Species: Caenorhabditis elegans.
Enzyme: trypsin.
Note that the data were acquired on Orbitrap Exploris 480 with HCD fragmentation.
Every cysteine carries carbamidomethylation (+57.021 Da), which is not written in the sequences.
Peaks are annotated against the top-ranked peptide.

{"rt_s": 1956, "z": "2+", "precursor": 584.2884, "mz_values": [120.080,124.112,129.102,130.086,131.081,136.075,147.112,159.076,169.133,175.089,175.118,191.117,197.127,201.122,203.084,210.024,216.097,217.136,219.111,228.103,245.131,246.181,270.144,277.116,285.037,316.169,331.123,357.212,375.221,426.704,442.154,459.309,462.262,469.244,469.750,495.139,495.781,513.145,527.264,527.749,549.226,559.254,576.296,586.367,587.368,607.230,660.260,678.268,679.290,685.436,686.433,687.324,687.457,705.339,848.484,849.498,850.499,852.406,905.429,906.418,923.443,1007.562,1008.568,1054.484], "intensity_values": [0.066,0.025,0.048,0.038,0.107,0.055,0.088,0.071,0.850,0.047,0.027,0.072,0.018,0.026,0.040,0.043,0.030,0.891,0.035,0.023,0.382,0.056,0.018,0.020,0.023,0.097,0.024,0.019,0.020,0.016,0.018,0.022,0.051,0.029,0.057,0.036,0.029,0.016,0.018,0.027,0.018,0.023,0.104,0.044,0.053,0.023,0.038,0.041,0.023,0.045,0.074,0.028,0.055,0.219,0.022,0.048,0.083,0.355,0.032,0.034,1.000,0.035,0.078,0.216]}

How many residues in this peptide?
Its length is 10 residues.

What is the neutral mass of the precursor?
1166.562 Da; that is (m/z − 1.00728) times 2.

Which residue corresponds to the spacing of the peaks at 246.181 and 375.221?
The distance between the peaks is 129.040, which fits the residue mass of glutamate (E), 129.043.

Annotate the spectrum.
y1 = 147.112 | y2 = 246.181 | y3 = 375.221 | y5 = 576.296 | y6 = 705.339 | y7 = 852.406 | y7(2+) = 426.704 | y8 = 923.443 | y9 = 1054.484 | y9(2+) = 527.749 | b2 = 245.131 | b3 = 316.169 | y1-H2O = 129.102 | y1-NH3 = 130.086 | y3-H2O = 357.212 | y6-H2O = 687.324 | y8-H2O = 905.429 | y8-NH3 = 906.418 | a2 = 217.136 | MA-CO internal = 175.089 | AF-CO internal = 191.117 | MA internal = 203.084 | AF internal = 219.111 | FE internal = 277.116 | ENS internal = 331.123 | F immonium = 120.080

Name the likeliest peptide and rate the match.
{"LMAFENSEVK": "99%"}

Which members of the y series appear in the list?
y1, y2, y3, y5, y6, y7, y8 and y9.

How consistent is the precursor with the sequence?
Error in ppm: -1.6 (calculated m/z 584.2894).